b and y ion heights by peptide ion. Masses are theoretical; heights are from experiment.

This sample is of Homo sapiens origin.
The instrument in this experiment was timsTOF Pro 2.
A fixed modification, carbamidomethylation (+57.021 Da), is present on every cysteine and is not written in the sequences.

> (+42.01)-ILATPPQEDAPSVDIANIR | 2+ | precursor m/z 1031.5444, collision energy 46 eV
586.367	100	y5
701.394	61	y6
892.477	46	b8
984.547	61	y9
1170.611	55	y11
1299.654	41	y12
1361.695	75	b13
1621.818	6	y15

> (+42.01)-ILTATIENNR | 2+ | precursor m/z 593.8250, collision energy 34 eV
403.205	52	y3
532.247	42	y4
645.331	28	y5
746.379	58	y6
817.416	100	y7
918.464	48	y8
1031.548	26	y9

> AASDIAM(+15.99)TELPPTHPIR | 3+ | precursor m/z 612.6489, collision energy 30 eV
288.203	60	y2
345.140	75	b4
385.256	58	y3
409.238	98	y7 2+
458.225	74	b5
465.780	95	y8 2+
580.825	98	y10 2+
623.362	98	y5
654.342	78	y11 2+
676.297	84	b7
689.861	69	y12 2+
720.415	36	y6
746.403	84	y13 2+
803.917	100	y14 2+
817.468	59	y7
847.433	95	y15 2+
882.951	53	y16 2+
906.387	46	b9
1059.595	45	y9